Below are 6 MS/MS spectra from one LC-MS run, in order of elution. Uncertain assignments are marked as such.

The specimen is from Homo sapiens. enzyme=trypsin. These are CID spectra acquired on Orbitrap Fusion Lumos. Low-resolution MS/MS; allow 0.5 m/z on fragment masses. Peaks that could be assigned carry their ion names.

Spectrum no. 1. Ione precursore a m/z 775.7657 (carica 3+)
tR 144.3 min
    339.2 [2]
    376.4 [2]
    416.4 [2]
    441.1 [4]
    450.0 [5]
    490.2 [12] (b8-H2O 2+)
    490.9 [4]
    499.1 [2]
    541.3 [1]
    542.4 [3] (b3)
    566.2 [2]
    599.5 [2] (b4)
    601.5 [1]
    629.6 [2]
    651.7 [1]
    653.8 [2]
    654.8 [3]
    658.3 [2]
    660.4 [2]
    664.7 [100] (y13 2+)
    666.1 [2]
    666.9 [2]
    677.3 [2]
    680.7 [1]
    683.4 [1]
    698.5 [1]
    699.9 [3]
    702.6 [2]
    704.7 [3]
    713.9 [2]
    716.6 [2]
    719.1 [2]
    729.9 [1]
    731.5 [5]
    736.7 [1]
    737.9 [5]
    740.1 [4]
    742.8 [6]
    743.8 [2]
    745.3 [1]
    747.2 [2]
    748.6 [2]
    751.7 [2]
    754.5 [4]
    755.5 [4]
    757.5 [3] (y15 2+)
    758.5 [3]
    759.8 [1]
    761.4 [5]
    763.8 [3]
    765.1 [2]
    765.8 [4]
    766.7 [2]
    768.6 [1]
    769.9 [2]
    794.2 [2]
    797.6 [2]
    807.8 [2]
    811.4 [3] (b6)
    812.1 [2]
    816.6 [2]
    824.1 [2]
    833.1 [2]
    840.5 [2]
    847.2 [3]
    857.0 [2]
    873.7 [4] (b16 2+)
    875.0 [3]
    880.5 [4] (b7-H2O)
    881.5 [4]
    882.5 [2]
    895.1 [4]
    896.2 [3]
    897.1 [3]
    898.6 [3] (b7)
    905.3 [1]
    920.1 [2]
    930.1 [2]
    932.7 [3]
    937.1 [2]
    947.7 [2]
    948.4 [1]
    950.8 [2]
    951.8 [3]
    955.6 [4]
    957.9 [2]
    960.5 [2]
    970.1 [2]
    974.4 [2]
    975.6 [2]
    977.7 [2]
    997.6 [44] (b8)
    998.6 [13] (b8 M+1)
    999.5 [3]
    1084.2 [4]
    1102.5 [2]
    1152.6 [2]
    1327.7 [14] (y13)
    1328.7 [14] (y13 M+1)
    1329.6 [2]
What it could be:
1) [+229.1629]-ALQGPDSVPPGVVDAIYGALR selected as M+1	0.85
2) other	0.15
Theoretical neutral mass: 2323.2739 Da | Taxon: Homo sapiens | Order not shown by the fragments: A1-Q3, P5-D6, P9-I16, Y17-R21

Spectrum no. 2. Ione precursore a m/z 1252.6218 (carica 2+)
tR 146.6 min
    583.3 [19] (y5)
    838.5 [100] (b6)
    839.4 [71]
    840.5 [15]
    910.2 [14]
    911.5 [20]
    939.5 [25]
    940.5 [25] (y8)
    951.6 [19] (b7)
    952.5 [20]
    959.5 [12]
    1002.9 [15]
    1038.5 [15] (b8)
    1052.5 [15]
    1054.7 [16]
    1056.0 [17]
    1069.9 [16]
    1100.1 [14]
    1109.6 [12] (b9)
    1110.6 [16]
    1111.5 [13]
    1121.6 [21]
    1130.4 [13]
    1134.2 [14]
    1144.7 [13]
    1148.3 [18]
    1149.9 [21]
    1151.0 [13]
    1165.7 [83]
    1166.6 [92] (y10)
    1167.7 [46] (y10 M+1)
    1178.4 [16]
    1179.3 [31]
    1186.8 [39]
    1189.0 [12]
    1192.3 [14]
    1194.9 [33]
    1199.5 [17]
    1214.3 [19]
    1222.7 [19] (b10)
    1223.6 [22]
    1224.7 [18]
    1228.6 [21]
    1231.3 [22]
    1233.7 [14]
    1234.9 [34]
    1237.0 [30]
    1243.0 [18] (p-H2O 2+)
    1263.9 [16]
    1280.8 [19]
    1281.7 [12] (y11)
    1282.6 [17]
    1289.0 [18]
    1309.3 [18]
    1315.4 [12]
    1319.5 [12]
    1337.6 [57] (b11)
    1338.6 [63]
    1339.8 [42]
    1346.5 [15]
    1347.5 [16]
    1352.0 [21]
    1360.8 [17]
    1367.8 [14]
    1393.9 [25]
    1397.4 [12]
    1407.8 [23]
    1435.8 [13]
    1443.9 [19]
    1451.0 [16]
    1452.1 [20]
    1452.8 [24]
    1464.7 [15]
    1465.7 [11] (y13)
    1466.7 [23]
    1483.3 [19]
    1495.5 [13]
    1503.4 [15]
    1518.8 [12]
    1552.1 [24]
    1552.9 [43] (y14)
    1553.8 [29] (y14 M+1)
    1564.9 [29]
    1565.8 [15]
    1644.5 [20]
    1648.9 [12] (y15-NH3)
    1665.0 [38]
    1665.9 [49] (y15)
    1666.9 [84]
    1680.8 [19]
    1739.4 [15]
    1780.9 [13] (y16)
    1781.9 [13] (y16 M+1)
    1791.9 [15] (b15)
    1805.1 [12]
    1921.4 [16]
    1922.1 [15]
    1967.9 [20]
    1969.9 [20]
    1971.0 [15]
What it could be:
1) [+229.1629]-SSMGMDISAIDLIN[+0.9840]IESFSSR selected as M+1	0.80
2) [+229.1629]-SSMGMDISAIDLINIESFSSR selected as M+2	0.10
The extra dalton could be deamidation or an isotope peak.
Taxon: Homo sapiens

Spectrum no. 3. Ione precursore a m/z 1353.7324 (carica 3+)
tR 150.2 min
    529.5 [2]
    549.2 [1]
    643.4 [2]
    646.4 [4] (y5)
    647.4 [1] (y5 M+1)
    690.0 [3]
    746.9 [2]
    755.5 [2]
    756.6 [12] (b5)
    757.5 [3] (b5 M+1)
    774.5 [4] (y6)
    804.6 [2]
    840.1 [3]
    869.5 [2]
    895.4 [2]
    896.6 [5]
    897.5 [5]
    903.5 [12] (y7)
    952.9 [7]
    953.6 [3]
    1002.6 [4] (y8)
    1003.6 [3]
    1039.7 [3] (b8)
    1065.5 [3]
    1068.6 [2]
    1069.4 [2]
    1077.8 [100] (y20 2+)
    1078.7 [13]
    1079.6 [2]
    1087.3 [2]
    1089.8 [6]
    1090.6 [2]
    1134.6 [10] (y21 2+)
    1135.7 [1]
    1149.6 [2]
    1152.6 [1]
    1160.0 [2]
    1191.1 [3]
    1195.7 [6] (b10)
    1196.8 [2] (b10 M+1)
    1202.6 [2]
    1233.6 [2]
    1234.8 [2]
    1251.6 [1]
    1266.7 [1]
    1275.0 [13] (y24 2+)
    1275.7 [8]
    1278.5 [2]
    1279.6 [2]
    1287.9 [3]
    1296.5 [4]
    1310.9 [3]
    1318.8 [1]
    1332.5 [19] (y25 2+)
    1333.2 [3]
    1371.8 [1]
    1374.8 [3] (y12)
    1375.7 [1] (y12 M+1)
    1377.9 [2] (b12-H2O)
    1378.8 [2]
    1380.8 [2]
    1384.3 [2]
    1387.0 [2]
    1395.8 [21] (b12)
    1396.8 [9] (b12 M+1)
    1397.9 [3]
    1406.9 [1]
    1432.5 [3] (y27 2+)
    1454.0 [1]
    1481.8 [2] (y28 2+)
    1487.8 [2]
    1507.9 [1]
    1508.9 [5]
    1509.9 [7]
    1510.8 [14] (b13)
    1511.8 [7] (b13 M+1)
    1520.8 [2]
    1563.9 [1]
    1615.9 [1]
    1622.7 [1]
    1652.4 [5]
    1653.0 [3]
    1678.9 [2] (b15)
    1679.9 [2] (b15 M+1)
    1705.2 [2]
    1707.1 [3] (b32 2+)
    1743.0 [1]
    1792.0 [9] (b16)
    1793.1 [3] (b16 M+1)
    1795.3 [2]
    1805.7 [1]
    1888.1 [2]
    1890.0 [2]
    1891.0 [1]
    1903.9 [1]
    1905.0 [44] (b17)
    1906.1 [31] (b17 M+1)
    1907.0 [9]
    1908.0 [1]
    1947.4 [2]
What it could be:
1) [+229.1629]-SLVNIPADGVTVDPALLPPAC[+57.0215]LGALGDLSVEQPVQFR selected as M+1	0.99
Theoretical neutral mass: 4057.1761 Da | Taxon: Homo sapiens | Order not shown by the fragments: S1-I5, P6-D8, T11-V12, P14-A15, P18-L25, G26-S29, P33-R37

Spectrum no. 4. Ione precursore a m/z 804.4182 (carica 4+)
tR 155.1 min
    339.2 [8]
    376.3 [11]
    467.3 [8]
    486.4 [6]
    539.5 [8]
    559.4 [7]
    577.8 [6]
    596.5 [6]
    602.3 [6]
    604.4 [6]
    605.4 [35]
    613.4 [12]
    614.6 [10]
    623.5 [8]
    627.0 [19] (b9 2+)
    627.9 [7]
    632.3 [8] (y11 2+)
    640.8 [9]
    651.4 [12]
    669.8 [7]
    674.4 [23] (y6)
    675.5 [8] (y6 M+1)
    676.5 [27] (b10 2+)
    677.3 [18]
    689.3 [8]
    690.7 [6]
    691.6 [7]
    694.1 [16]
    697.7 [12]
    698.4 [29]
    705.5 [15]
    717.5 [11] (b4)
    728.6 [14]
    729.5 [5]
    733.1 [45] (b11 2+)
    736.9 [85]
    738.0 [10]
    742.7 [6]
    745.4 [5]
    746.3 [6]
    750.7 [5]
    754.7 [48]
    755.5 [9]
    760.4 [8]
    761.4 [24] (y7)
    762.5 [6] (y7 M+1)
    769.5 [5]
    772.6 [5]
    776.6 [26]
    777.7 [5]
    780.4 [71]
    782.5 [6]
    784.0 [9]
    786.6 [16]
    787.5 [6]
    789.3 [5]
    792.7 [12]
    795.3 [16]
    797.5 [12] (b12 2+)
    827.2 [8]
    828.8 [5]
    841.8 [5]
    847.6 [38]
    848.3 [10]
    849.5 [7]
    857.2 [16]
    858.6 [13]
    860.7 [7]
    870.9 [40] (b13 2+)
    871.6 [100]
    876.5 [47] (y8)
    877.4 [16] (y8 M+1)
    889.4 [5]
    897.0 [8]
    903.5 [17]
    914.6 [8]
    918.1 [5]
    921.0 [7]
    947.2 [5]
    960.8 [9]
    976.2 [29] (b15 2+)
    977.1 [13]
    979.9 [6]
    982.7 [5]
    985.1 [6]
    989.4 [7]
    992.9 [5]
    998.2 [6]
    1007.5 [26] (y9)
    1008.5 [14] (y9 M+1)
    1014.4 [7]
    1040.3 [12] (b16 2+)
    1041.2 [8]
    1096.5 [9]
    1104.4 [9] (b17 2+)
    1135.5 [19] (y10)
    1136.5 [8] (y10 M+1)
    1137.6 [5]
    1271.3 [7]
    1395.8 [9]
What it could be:
1) [+229.1629]-EVMQVLSHVVLEFPLQQMDSPLDSSR selected as M+1	0.98
Theoretical neutral mass: 3212.6413 Da | Taxon: Homo sapiens | Order not shown by the fragments: E1-Q4, V5-V9, P14-L15, P21-R26

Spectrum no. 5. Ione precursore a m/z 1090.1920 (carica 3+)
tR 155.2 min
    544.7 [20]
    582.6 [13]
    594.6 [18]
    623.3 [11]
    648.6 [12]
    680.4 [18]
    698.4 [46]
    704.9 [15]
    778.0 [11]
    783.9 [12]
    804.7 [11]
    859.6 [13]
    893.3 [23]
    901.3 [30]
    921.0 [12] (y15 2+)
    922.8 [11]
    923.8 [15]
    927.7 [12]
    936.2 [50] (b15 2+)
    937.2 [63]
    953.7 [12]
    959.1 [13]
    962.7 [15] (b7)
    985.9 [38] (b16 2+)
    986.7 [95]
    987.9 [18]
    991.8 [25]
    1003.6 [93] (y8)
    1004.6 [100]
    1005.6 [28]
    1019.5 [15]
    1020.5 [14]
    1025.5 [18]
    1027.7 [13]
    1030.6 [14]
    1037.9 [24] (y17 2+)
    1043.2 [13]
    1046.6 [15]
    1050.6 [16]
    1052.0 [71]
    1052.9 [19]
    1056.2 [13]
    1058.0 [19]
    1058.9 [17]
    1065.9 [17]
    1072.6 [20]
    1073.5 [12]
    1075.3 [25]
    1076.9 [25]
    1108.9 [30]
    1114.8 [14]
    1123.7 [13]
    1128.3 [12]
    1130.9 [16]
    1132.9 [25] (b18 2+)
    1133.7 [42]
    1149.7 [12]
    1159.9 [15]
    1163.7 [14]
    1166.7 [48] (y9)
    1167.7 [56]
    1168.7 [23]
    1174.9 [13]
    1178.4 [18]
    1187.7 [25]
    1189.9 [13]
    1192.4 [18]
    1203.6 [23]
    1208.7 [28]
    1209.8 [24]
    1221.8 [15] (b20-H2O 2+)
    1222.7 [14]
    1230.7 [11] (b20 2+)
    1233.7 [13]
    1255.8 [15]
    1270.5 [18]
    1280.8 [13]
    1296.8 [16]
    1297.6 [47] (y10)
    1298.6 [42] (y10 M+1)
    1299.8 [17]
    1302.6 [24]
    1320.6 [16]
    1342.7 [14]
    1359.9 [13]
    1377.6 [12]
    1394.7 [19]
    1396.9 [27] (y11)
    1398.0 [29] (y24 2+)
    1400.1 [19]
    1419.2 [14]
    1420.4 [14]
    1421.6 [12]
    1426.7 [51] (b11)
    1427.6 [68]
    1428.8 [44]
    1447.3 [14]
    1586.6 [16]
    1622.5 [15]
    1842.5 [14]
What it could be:
1) [+229.1629]-NEAETTSMVSM[+15.9949]PLYAVMYPVFNELER selected as M+2	0.60
2) [+229.1629]-NEAETTSM[+15.9949]VSMPLYAVMYPVFNELER selected as M+2	0.20
3) [+229.1629]-N[+0.9840]EAETTSM[+15.9949]VSMPLYAVMYPVFNELER selected as M+1	0.10
Taxon: Homo sapiens

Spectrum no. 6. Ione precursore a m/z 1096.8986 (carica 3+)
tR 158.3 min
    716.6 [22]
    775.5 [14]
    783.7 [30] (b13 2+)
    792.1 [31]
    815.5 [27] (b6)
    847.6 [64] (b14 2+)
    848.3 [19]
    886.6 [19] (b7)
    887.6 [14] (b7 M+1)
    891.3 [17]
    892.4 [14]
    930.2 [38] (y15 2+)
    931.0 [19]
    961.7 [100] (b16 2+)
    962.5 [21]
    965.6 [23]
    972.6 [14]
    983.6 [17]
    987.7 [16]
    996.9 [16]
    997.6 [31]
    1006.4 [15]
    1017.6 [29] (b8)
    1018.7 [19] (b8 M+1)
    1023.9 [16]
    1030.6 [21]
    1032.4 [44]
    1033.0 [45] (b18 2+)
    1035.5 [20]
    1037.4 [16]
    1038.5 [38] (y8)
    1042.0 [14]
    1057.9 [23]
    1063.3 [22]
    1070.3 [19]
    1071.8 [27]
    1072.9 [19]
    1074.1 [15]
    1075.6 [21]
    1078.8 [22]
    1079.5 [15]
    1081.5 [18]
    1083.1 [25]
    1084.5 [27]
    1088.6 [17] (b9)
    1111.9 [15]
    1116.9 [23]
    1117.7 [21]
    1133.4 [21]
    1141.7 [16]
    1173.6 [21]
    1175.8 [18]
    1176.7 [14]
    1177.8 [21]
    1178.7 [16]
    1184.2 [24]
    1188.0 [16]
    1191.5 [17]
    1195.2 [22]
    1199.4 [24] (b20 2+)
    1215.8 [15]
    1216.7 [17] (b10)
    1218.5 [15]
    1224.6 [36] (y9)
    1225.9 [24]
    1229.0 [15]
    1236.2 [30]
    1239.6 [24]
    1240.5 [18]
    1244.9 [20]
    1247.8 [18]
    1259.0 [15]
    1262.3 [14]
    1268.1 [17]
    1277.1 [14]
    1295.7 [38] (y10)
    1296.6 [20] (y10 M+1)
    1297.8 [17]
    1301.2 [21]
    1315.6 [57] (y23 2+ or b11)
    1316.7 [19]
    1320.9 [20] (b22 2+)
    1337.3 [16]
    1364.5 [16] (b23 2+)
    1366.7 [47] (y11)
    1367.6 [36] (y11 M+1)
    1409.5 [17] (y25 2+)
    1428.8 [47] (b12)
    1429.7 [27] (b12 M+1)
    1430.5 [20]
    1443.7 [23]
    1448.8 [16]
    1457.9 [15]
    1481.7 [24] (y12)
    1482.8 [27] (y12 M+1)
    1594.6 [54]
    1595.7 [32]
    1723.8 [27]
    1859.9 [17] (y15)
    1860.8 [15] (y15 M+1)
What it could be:
1) [+229.1629]-QLTSGVAMAQVLHQIDAAWFNESWLSR selected as M+1	0.95
Theoretical neutral mass: 3286.6760 Da | Taxon: Homo sapiens | Order not shown by the fragments: Q1-L2, T3-V6, V11-L12, N21-E22, W24-R27